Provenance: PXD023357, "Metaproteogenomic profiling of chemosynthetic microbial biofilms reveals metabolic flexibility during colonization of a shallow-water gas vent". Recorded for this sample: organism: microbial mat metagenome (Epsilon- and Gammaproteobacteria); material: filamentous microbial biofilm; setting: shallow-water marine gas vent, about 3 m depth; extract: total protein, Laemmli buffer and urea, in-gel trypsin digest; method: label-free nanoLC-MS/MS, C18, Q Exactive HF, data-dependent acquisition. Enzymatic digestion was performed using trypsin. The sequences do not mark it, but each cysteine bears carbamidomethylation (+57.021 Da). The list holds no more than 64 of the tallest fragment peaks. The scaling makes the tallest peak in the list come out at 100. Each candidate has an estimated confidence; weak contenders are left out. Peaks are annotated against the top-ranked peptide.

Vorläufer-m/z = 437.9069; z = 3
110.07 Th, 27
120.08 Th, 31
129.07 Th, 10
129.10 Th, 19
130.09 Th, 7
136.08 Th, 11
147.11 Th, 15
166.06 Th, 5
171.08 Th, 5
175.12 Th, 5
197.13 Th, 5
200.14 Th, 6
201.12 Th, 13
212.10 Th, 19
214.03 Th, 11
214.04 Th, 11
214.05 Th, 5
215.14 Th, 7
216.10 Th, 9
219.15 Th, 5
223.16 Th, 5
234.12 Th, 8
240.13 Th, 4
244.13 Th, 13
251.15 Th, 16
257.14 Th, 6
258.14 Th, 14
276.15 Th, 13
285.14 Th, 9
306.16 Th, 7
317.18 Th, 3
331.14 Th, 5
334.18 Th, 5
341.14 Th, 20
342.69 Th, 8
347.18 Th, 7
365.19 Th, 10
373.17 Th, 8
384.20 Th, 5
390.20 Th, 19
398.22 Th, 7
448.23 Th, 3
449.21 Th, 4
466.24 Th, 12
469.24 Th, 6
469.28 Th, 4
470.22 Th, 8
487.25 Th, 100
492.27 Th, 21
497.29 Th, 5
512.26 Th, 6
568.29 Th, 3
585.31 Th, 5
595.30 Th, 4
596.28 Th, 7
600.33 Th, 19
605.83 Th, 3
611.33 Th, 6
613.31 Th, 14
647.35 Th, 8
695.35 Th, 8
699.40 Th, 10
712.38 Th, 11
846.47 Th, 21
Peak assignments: y1 at 147.11 | y2 at 276.15 | y3 at 390.20 | y4 at 487.25 | y4 2+ at 244.13 | y5 at 600.33 | y6 at 699.40 | y7 at 846.47 | y8 2+ at 492.27 | y10 2+ at 605.83 | b2 at 216.10 | b4 at 466.24 | b5 at 613.31 | b6 at 712.38 | y1-H2O at 129.10 | y1-NH3 at 130.09 | y2-H2O at 258.14 | y3-NH3 at 373.17 | y4-H2O at 469.24 | y4-NH3 at 470.22 | b4-H2O at 448.23 | b4-NH3 at 449.21 | b5-H2O at 595.30 | b5-NH3 at 596.28 | b6-NH3 at 695.35 | a5 at 585.31 | int(PN) at 212.10 | int(LH-CO) at 223.16 | int(LH) at 251.15 | int(HF-CO) at 257.14 | int(HF) at 285.14 | int(PNE) at 341.14 | int(NLH) at 365.19 | int(HFV) at 384.20 | int(LHF) at 398.22 | int(LHFV) at 497.29 | int(NLHF) at 512.26 | imm. H at 110.07 | imm. F at 120.08
Suggested sequence: TNLHFVLPNEK (0.99)
Mods: none
Chemical formula: C60H94N16O17
Theoretical neutral mass: 1310.6983 Da
Precursor error: +0.4 ppm
Backbone bonds with an ion: 10 of 10
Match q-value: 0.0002
Order taken from the database: none